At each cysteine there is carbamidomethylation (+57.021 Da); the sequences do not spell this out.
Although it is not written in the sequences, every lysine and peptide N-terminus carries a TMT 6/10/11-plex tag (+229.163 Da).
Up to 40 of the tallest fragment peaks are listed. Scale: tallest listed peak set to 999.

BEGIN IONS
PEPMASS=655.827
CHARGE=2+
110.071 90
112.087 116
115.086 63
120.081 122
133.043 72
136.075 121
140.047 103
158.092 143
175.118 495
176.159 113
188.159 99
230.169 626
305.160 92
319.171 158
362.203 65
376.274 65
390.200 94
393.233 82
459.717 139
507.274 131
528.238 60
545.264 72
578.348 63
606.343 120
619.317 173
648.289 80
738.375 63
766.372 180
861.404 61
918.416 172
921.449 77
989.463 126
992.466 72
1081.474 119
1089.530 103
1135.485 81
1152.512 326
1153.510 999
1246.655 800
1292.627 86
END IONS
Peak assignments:
  112.087 immonium R-NH3
  133.043 immonium C(cam)
  136.075 immonium Y
  158.092 y1-NH3
  175.118 y1
  230.169 whole tag
  319.171 y3
  393.233 b1
  507.274 b2
  528.238 y5-NH3
  545.264 y5
  578.348 a3
  606.343 b3
  738.375 a4
  766.372 b4
  992.466 b6
Peptide matches:
#1 YNVCPESGR (prob. 90%)
Theoretical neutral mass: 1309.6288 Da
Bonds covered: 6 of 8
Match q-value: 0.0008

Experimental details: Derived from Nematostella vectensis. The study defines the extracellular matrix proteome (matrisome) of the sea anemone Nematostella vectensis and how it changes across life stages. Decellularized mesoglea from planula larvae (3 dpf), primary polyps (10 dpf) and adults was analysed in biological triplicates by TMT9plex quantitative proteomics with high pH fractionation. Experimental condition: material: decellularized mesoglea (extracellular matrix). Peptides were produced with trypsin as the protease. The spectra were recorded on Q Exactive.